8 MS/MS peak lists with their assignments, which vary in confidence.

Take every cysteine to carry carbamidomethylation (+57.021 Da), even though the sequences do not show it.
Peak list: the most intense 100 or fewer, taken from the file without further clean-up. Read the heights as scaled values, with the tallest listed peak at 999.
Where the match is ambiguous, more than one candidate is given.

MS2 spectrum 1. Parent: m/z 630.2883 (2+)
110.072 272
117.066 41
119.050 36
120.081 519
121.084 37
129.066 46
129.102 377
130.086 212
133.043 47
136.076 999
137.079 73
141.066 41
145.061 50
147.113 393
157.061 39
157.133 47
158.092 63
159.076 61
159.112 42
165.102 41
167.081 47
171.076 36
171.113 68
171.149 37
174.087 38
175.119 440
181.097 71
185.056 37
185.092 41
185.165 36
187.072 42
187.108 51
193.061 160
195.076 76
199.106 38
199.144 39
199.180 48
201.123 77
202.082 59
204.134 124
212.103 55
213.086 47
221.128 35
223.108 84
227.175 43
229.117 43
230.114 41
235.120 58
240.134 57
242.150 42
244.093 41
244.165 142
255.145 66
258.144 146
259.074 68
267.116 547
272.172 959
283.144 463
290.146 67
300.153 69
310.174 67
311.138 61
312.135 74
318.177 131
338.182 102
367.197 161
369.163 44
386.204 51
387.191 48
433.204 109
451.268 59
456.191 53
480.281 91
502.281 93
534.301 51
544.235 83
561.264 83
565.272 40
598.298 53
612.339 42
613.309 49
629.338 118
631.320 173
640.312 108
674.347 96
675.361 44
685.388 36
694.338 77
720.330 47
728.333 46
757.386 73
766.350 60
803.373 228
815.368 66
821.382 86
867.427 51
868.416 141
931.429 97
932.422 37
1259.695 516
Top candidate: YFQM(+15.99)LQDNGK 98%
Mods: oxidation on M4 | Precursor mass error: -2.5 ppm | Matched intensity: 37% | Cleavages seen: 8 of 9
Explained peaks:
mz,ion
147.113,y1
204.134,y2
318.177,y3
433.204,y4
561.264,y5
674.347,y6
821.382,y7
311.138,b2
129.102,y1-H2O
130.086,y1-NH3
187.108,y2-NH3
544.235,y5-NH3
757.386,y7-CH4SO
803.373,y7-H2O
931.429,y8-H2O
283.144,a2
120.081,F immonium
136.076,Y immonium
121.084,F immonium+i
137.079,Y immonium+i

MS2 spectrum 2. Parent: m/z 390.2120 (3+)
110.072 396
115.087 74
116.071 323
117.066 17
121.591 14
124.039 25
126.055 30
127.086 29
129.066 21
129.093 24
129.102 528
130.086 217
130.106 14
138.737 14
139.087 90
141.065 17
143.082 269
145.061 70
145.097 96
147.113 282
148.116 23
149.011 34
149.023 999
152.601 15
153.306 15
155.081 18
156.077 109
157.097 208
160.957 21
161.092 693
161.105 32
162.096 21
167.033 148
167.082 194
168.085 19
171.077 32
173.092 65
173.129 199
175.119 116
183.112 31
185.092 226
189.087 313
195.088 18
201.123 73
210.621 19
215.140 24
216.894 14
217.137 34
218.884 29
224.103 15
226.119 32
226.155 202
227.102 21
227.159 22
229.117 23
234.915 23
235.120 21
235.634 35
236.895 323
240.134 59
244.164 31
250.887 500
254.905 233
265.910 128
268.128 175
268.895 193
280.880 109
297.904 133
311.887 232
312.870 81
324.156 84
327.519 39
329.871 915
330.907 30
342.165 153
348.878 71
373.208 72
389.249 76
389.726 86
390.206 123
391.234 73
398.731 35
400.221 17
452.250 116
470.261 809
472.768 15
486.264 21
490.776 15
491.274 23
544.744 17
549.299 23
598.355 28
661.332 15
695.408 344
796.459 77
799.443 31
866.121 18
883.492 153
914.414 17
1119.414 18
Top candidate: not identified

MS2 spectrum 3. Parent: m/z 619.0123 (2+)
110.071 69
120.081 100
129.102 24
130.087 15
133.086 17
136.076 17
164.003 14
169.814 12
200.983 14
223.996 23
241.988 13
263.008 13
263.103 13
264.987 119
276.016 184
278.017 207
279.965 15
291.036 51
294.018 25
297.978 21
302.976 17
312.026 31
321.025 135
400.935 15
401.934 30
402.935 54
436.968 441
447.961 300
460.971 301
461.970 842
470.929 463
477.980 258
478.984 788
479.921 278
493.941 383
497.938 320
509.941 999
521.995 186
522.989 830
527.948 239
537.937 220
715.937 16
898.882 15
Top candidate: no reliable match

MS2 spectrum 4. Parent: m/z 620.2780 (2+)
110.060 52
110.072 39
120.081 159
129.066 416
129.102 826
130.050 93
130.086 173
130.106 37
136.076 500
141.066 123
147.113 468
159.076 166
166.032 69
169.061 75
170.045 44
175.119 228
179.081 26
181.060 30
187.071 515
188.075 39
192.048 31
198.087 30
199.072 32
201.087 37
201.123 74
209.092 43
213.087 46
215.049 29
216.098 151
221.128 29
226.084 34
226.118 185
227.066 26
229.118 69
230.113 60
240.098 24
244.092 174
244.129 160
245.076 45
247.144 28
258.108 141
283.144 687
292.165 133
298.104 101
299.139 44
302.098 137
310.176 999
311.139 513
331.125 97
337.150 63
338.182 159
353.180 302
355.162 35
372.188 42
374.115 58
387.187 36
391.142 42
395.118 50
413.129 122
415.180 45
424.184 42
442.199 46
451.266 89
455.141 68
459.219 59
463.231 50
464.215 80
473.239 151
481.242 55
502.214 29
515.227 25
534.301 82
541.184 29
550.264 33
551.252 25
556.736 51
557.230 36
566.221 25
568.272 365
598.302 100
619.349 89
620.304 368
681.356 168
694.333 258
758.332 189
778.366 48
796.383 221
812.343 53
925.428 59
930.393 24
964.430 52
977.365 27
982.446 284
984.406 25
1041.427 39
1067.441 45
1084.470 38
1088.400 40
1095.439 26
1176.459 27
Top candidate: no reliable match

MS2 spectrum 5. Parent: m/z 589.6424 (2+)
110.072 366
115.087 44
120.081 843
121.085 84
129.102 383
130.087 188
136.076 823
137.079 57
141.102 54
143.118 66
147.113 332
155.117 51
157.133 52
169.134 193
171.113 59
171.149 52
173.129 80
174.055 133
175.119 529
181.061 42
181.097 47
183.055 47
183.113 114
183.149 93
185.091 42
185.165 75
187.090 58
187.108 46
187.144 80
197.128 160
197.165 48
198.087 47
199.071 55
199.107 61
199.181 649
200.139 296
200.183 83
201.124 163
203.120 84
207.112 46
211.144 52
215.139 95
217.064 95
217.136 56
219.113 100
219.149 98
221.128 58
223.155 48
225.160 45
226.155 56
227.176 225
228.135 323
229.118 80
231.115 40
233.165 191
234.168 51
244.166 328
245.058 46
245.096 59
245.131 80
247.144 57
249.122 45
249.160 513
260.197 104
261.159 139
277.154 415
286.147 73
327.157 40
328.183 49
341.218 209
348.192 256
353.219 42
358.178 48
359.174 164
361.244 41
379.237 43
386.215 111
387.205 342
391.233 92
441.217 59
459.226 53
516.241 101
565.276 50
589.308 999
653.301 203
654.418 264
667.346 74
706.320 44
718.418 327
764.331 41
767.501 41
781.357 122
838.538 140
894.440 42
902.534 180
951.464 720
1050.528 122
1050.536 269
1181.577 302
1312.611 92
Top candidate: unassigned

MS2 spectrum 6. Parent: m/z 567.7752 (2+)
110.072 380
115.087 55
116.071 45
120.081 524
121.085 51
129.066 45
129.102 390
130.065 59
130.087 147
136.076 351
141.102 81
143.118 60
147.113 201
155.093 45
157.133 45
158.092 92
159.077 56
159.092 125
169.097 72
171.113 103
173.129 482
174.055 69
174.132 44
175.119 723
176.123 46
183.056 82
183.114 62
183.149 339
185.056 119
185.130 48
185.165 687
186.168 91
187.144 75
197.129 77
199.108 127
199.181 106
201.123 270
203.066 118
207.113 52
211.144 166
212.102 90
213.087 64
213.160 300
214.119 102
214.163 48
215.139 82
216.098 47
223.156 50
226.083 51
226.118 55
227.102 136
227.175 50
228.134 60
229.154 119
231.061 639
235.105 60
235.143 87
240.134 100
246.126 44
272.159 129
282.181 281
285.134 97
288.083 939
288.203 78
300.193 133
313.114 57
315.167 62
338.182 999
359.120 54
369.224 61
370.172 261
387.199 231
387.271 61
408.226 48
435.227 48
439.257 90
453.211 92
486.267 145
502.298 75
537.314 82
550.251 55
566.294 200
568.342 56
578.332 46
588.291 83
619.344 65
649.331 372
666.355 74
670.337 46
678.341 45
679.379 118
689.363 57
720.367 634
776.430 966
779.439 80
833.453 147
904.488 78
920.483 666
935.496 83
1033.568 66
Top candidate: unknown

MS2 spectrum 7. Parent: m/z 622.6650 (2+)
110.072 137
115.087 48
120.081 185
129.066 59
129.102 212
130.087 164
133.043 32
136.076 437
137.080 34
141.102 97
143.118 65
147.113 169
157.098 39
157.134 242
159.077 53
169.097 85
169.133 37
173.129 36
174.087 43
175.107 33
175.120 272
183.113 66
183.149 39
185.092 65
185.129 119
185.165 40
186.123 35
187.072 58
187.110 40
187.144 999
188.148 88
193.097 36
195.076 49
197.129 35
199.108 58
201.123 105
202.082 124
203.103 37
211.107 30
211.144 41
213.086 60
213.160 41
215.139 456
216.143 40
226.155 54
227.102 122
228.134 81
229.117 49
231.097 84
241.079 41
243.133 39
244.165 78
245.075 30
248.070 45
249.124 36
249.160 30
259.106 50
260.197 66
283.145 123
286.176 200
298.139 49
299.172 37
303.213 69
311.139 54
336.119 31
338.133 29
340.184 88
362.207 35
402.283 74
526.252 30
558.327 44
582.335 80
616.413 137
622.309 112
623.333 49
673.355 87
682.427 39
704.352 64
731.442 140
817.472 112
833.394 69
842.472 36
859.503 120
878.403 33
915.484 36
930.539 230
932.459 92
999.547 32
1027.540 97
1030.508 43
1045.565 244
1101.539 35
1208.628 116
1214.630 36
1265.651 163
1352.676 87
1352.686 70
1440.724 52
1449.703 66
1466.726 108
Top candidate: unknown

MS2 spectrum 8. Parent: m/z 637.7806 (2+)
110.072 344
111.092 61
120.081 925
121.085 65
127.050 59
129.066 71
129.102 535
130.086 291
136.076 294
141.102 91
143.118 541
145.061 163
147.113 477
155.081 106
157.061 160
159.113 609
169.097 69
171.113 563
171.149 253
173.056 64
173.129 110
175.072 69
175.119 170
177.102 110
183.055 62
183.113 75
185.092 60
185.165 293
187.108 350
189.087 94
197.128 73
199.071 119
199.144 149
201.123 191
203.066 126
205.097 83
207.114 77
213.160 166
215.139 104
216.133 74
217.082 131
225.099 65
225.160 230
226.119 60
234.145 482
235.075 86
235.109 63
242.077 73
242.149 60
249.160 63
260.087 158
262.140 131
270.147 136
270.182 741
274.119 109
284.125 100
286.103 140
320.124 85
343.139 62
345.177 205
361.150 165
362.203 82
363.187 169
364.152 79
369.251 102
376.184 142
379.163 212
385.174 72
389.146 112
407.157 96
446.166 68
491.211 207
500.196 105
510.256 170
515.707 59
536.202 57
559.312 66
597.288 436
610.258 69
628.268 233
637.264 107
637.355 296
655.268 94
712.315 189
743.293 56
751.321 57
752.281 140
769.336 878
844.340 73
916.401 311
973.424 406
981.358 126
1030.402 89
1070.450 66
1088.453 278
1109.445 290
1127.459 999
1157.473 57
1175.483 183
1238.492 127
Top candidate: unassigned

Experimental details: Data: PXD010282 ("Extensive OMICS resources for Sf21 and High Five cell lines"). The study's record names Spodoptera frugiperda and Trichoplusia ni. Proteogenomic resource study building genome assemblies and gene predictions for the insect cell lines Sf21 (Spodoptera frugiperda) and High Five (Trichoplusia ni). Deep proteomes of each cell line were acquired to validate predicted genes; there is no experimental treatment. The protein sample was treated with trypsin for digestion. Where isotope peaks gave a fragment's charge, it was converted to its singly charged m/z.